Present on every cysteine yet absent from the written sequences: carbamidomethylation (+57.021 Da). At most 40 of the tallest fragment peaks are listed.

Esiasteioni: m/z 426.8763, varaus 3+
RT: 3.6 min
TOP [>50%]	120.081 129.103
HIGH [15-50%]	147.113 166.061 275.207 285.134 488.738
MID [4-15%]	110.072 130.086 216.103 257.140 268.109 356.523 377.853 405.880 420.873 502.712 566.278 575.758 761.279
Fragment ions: 147.113: y1 | 275.207: y2 | 566.278: y9^2+ | 377.853: y9^3+ | 285.134: b2 | 502.712: b8^2+ | 129.103: y1-18 | 130.086: y1-17 | 488.738: y8-18^2+ | 257.140: a2 | 420.873: parent-18^3+ | 110.072: Imm-H | 120.081: Imm-F
Top hit: FHEM(ox)AEKDKK
How sure: confident, 99%
Modifications: oxidation on M4
Formula: C55H87N15O18S
Calculated monoisotopic mass: 1277.6074 Da
Error: -0.3 ppm
Backbone bonds with an ion: 4 of 9
Order not fixed by the main ion series: E3-D8

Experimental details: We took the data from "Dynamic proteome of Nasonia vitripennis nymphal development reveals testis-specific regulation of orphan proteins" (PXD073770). The biological source of the sample is Nasonia vitripennis. Digestion was done with trypsin. The measurements were made on Q Exactive HF.